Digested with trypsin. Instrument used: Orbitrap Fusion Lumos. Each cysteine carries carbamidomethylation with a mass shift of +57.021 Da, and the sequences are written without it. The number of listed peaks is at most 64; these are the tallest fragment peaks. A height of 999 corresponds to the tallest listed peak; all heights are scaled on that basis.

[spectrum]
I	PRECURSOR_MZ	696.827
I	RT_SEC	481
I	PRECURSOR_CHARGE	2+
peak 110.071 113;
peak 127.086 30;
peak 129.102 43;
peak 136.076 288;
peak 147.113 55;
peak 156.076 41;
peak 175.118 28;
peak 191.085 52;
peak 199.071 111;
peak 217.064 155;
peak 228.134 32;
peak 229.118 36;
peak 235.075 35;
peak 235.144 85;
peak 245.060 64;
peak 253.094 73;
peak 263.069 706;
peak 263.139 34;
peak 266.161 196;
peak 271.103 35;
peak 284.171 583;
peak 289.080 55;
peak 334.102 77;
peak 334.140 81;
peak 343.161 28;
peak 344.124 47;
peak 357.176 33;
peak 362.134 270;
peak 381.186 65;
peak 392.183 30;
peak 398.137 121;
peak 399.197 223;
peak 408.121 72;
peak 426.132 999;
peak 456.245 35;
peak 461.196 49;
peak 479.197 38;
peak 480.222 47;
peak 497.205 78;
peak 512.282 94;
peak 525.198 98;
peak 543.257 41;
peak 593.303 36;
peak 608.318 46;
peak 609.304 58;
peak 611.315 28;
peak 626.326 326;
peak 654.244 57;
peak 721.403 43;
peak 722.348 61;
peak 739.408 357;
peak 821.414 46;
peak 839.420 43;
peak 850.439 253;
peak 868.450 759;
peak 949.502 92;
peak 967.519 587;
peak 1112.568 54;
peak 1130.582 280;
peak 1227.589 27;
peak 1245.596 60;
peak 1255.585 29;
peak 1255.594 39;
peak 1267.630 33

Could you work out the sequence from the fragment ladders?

In neutral form, the 2+ precursor at m/z 696.827 has a mass of 1391.639 Da.

y ions: C-terminus first, starting mass water plus a proton (19.018):
y1 147.113: +128.095 = K
y2 284.171: +137.058 = H
y3 399.197: +115.026 = D
y4 512.282: +113.085 = L/I
y5 626.326: +114.044 = N
y6 739.408: +113.082 = L/I
y7 868.450: +129.042 = E
y8 967.519: +99.069 = V
y9 1130.582: +163.063 = Y
MH+ minus the last y ion: 262.06 = a gap that could be D + M(+15.99), or M + M

b series, read from the N-terminus, starting from a proton (1.007):
b2 263.069: +262.062 = a gap that could be D + M(+15.99), or M + M
b3 426.132: +163.063 = Y
b4 525.198: +99.066 = V
b5 654.244: +129.046 = E

These singly charged ions give only part of the sequence: {262.062}YVELNLDHK. Mass does not tell L from I, so L stands for either.

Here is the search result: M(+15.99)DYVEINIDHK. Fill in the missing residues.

Gap 262.062 -> M(+15.99)D (262.062)
Peptide mass: 1391.639 Da (calculated).

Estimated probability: 99%
What each peak is: 110.071 is immonium H, 129.102 is y1-H2O, 136.076 is immonium Y, 147.113 is y1, 199.071 is b2-CH4SO, 228.134 is internal-IN, 229.118 is internal-VE, 235.075 is a2, 235.144 is internal-YV-CO, 245.060 is b2-H2O, 253.094 is internal-DH, 263.069 is b2, 263.139 is internal-YV, 266.161 is y2-H2O, 284.171 is y2, 343.161 is internal-NID, 357.176 is internal-EIN, 362.134 is b3-CH4SO, 381.186 is y3-H2O, 392.183 is internal-YVE, 398.137 is a3, 399.197 is y3, 408.121 is b3-H2O, 426.132 is b3, 456.245 is internal-VEIN, 480.222 is internal-NIDH, 497.205 is a4, 512.282 is y4, 525.198 is b4, 608.318 is y5-H2O, 609.304 is y5-NH3, 626.326 is y5, 654.244 is b5, 721.403 is y6-H2O, 739.408 is y6, 850.439 is y7-H2O, 868.450 is y7, 949.502 is y8-H2O, 967.519 is y8, 1112.568 is y9-H2O, 1130.582 is y9, 1227.589 is y10-H2O